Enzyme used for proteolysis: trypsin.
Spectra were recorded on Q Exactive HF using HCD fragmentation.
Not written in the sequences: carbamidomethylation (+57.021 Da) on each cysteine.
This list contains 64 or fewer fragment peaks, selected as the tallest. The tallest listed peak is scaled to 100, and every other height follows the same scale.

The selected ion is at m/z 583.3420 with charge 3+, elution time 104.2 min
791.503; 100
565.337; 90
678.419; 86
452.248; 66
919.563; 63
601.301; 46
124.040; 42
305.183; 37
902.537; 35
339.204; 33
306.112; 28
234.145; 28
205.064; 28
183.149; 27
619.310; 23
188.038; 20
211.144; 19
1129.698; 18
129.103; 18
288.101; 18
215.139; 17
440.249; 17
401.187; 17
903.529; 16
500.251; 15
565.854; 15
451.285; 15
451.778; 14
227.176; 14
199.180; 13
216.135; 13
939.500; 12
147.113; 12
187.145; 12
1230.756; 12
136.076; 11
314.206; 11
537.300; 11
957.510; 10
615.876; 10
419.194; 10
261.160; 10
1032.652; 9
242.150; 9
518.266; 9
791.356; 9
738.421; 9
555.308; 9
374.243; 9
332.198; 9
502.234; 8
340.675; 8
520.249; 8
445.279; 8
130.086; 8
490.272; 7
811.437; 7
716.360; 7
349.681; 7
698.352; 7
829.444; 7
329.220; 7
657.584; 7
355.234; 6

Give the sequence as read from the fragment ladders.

The neutral mass is 1747.004 Da for the 3+ precursor at m/z 583.3420.

Here is the y series, read from the C-terminus and starting from water plus a proton (19.018):
y1 147.113: +128.095 = K
y2 234.145: +87.032 = S
y3 305.183: +71.038 = A
y4 452.248: +147.065 = F
y5 565.337: +113.089 = L/I
y6 678.419: +113.082 = L/I
y7 791.503: +113.084 = L/I
y8 919.563: +128.060 = Q
y9 1032.652: +113.089 = L/I
y10 1129.698: +97.046 = P
y11 1230.756: +101.058 = T
MH+ exceeds the last y ion by 517.26, corresponding to a gap that this step does not resolve

Series: b; read from: N-terminus; start: a proton (1.007):
b2 205.064: +204.057 = possibly G + M(+15.99)
b3 306.112: +101.048 = T
b4 419.194: +113.082 = L/I
b5 518.266: +99.072 = V
b6 619.310: +101.044 = T
b7 716.360: +97.050 = P
b8 829.444: +113.084 = L/I
b9 957.510: +128.066 = Q

Result: (204.057 Da)TLVTPLQLLLFASK, incomplete where a mass is shown. L = Leu or Ile.

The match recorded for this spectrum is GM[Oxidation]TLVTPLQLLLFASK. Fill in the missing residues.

- GM[Oxidation]: calculated 204.057, observed 204.057
Calculated mass 1746.995 Da; observed 1747.004 Da.

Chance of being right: 0.99
Assignments: 147.113 y_1, 234.145 y_2, 305.183 y_3, 452.248 y_4, 565.337 y_5, 678.419 y_6, 791.503 y_7, 919.563 y_8, 1032.652 y_9, 1129.698 y_10, 1230.756 y_11, 615.876 y_11++, 205.064 b_2, 306.112 b_3, 419.194 b_4, 518.266 b_5, 619.310 b_6, 716.360 b_7, 829.444 b_8, 957.510 b_9, 129.103 y_1-H2O, 130.086 y_1-NH3, 216.135 y_2-H2O, 902.537 y_8-NH3, 451.285 y_8-H2O++, 451.778 y_8-NH3++, 288.101 b_3-H2O, 401.187 b_4-H2O, 500.251 b_5-H2O, 601.301 b_6-H2O, 698.352 b_7-H2O, 811.437 b_8-H2O, 939.500 b_9-H2O, 490.272 a_5, 183.149 int PL-CO, 187.145 int TL-CO, 199.180 int LL-CO, 211.144 int PL, 215.139 int TL, 227.176 int LL, 242.150 int LQ, 261.160 int LF, 314.206 int TLV, 332.198 int LFA, 339.204 int PLQ, 355.234 int LQL, 374.243 int LLF, 440.249 int TPLQ, 445.279 int LLFA